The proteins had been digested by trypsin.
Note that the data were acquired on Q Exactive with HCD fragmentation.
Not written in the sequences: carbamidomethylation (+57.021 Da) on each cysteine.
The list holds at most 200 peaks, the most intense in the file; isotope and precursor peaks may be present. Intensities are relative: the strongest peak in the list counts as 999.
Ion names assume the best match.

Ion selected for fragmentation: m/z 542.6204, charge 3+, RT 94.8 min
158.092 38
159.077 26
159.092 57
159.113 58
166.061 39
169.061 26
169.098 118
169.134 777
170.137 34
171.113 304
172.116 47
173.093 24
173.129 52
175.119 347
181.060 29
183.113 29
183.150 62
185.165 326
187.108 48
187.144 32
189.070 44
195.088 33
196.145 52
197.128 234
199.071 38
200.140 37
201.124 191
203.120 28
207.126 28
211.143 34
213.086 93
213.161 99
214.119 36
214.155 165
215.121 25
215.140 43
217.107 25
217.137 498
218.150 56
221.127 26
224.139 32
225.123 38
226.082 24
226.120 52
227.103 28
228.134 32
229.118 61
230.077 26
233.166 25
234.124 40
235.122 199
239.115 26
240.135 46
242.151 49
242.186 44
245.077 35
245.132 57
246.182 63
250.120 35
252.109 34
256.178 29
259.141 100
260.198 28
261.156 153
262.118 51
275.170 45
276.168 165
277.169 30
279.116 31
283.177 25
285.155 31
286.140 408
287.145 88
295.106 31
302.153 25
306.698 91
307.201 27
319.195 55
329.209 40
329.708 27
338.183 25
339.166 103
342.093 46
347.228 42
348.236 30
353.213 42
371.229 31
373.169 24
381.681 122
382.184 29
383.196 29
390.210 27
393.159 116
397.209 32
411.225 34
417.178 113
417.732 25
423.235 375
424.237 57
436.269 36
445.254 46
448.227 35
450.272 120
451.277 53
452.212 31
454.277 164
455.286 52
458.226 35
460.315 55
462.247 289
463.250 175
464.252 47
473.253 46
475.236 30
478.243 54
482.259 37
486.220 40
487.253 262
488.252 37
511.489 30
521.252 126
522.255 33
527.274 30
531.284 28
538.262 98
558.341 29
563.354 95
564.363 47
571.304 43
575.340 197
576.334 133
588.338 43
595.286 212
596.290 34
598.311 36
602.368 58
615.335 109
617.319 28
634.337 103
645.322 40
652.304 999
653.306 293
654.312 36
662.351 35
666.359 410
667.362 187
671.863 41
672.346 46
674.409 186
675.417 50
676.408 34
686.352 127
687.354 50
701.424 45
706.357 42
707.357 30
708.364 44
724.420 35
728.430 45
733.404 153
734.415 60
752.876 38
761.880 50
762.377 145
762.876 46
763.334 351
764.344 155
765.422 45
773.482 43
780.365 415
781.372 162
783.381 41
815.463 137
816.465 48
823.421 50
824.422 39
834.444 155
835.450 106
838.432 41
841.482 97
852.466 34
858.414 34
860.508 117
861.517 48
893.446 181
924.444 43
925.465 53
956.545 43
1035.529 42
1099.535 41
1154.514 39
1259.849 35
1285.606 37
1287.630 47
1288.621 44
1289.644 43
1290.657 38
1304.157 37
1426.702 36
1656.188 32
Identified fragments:
- y1, 175.119
- y2, 276.168
- y3, 423.235
- y4, 538.262
- y5, 595.286
- y6, 652.304
- y7, 780.365
- y8, 893.446
- y11, 1285.606
- b2, 213.161
- b5, 602.368
- b6, 733.404
- y1-NH3, 158.092
- y2-NH3, 259.141
- y3-H2O²⁺, 203.120
- y7-NH3, 763.334
- y7-H2O²⁺, 381.681
- b8-H2O, 956.545
- a2, 185.165
- int. GGD, 230.077
- int. NFM, 393.159
- int. KNFM, 521.252
- y2 13C, 277.169
- y7-H2O²⁺ 13C, 382.184
- y3 13C, 424.237
- int. KNFM 13C, 522.255
- y5 13C, 596.290
- y6 13C, 653.306
- y6 13C2, 654.312
- y7 13C, 781.372
Possible sequences:
#1 VIKNFMIQGGDFTR (confidence 99%)
Formula: C73H116N20O20S
Theoretical neutral mass: 1624.8395 Da
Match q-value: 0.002
Measured neutral mass: 1624.839 Da
Order not fixed by the main ion series: V1-I2, N4-F5